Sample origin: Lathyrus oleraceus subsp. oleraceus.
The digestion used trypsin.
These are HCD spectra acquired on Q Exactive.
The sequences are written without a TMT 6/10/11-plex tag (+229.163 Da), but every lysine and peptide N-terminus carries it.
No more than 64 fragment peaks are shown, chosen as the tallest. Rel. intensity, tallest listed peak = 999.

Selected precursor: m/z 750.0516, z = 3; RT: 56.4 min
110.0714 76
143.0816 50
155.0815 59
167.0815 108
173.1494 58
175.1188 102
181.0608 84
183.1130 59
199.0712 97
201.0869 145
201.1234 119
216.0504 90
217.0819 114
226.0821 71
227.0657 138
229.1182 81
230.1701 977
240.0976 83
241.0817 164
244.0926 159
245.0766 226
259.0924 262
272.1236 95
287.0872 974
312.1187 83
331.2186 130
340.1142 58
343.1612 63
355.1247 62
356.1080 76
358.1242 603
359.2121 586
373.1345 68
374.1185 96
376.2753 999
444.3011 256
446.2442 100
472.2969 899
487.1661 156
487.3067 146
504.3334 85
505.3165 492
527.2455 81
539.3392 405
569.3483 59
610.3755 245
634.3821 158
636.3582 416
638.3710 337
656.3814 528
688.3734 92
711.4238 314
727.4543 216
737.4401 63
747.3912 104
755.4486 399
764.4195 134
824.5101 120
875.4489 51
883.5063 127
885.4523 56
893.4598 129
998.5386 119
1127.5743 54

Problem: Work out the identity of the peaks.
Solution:
y1	376.2753
y2	505.3165
y3	636.3582
y4	764.4195
y5	893.4598
b1	359.2121
b2	472.2969
b3	569.3483
b4	656.3814
b5	755.4486
b6	883.5063
b7	998.5386
b8	1127.5743
y2-H2O	487.3067
y4-NH3	747.3912
y5-H2O	875.4489
b4-H2O	638.3710
b5-H2O	737.4401
a1	331.2186
a2	444.3011
a5	727.4543
int. EV-CO	201.1234
int. DE-CO	217.0819
int. DE-H2O	227.0657
int. EV	229.1182
int. EE-H2O	241.0817
int. QD	244.0926
int. DE	245.0766
int. EE	259.0924
int. VQD	343.1612
int. QDE-H2O	355.1247
int. DEE-H2O	356.1080
int. QDE	373.1345
int. DEE	374.1185
int. PSVQD	527.2455
cleaved tag	230.1701

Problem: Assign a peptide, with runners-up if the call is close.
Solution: EIPSVQDEEVEQMEK
Conf.: very strong